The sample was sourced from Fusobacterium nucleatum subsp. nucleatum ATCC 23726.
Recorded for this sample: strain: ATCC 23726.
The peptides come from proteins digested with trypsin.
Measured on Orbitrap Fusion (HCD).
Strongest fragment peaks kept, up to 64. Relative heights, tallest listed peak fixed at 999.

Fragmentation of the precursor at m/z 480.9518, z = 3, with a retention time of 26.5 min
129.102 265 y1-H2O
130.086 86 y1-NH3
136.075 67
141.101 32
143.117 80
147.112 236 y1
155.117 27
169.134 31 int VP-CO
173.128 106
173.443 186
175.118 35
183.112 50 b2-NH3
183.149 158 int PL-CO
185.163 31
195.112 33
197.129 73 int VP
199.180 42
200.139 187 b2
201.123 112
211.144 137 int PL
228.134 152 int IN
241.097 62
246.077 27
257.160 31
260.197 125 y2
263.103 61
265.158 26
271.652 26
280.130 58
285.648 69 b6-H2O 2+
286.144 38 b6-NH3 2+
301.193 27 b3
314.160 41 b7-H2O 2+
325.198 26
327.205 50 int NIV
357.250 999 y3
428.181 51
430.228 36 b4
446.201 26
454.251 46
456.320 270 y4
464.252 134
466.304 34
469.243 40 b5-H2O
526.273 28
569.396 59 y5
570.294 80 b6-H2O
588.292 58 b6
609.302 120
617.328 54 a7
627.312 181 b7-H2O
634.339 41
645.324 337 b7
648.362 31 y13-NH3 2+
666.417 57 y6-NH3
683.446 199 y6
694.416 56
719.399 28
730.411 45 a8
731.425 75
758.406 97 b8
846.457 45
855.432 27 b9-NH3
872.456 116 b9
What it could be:
1. KATEGTGINIVPLK (99%)
Modified residues: none | Elemental formula: C64H113N17O20 | Share of listed intensity explained: 72% | Bond coverage: 11 of 13 | Measured neutral mass: 1439.834 Da | Residues the ladder does not order: K1-A2, G5-T6